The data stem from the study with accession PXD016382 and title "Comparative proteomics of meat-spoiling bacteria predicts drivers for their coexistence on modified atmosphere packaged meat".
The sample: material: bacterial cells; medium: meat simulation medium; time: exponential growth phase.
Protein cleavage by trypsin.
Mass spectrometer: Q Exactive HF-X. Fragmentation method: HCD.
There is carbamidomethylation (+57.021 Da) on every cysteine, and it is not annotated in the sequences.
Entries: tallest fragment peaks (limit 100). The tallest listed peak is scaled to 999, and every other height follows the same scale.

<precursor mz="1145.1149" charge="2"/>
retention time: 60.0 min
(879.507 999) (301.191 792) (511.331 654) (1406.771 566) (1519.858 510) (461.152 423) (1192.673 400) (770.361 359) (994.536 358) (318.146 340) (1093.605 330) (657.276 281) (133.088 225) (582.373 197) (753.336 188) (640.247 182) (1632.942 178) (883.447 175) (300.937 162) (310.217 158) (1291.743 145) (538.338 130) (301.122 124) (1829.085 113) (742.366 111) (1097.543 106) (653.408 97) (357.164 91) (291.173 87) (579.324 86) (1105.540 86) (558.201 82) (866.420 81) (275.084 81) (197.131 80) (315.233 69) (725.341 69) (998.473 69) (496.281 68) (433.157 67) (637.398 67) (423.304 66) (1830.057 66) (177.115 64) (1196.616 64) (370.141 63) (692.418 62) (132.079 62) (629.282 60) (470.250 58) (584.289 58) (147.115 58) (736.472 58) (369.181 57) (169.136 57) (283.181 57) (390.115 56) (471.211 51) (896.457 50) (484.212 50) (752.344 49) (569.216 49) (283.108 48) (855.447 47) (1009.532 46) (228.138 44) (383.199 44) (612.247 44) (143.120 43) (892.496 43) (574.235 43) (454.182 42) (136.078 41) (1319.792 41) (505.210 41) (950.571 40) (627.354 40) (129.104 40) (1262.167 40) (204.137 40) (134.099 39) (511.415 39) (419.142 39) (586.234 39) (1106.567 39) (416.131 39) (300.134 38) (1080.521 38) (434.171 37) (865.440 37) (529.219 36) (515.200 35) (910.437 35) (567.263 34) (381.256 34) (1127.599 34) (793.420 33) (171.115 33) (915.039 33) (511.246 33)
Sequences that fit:
* ADNCPVIIDVVVDPEAAPLPGK - confident
Chemical formula: C101H165N25O33S
Calculated monoisotopic mass: 2288.1722 Da
Mass error: +18.8 ppm
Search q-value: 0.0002
Order not shown by the fragments: A1-N3, P14-E15, P18-L19
Assignments: {"y9": 879.507, "y3": 301.191, "y5": 511.331, "y14": 1406.771, "y15": 1519.858, "b4": 461.152, "y12": 1192.673, "b7": 770.361, "y10": 994.536, "y11": 1093.605, "b6": 657.276, "y6": 582.373, "b7-NH3": 753.336, "b6-NH3": 640.247, "y16": 1632.942, "b8": 883.447, "internal PVI": 310.217, "y13": 1291.743, "b3": 301.122, "a7": 742.366, "b10": 1097.543, "y7": 653.408, "internal CPV": 357.164, "internal PEAAPL": 579.324, "b5": 558.201, "b8-NH3": 866.420, "internal NC": 275.084, "internal PV": 197.131, "b9": 998.473, "a4": 433.157, "internal PVIIDV": 637.398, "internal PVII": 423.304, "b11": 1196.616, "a6": 629.282, "internal CPVI": 470.250, "y1": 147.115, "internal PEAA": 369.181, "internal PV-CO": 169.136, "y3-H2O": 283.181, "internal DNC": 390.115, "internal NCPV": 471.211, "b7-H2O": 752.344, "b3-H2O": 283.108, "a8": 855.447, "y1-H2O": 129.104, "y2": 204.137, "b10-NH3": 1080.521, "b8-H2O": 865.440, "y18²⁺": 915.039}